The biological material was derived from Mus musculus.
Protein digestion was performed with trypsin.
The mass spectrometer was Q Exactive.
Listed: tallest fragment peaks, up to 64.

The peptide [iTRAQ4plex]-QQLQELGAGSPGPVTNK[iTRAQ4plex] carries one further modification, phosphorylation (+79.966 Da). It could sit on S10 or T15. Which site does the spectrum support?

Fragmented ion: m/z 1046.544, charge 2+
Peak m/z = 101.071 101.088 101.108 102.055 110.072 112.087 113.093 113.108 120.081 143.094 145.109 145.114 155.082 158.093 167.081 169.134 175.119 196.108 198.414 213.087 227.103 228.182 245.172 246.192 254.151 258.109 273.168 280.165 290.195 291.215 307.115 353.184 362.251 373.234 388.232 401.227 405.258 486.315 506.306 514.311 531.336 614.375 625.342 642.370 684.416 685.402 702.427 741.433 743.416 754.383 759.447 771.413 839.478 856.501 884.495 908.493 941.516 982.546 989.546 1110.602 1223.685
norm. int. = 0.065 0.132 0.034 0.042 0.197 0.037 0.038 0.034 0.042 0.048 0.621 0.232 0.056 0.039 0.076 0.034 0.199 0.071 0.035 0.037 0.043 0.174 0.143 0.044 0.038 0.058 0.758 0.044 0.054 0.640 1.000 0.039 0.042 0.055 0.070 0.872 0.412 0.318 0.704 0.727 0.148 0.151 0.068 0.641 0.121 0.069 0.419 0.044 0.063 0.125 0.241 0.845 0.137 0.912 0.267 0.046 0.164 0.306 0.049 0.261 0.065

The site is S10, that is, [iTRAQ4plex]-QQLQELGAGS[Phospho]PGPVTNK[iTRAQ4plex]. On the basis of y3 at 506.306, y5 at 702.427 and y7 at 856.501, the site that fits is S10, not T15.

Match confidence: confident, 99%
Explained peaks:
| m/z | ion |
|---|---|
| 101.071 | imm. Q |
| 102.055 | imm. E |
| 145.109 | tag ion |
| 155.082 | int(PG) |
| 245.172 | a1 |
| 254.151 | int(GPV) |
| 258.109 | int(QE) |
| 273.168 | b1 |
| 291.215 | y1 |
| 373.234 | a2 |
| 388.232 | y2-17 |
| 401.227 | b2 |
| 405.258 | y2 |
| 486.315 | a3 |
| 506.306 | y3 |
| 514.311 | b3 |
| 614.375 | a4 |
| 625.342 | b4-17 |
| 642.370 | b4 |
| 684.416 | y5-18 |
| 685.402 | y5-17 |
| 702.427 | y5 |
| 741.433 | y6-18 |
| 743.416 | a5 |
| 754.383 | b5-17 |
| 759.447 | y6 |
| 771.413 | b5 |
| 839.478 | y7-17 |
| 856.501 | y7 |
| 884.495 | b6 |
| 941.516 | b7 |
| 982.546 | y9-98 |
| 1110.602 | y11-98 |
| 1223.685 | y12-98 |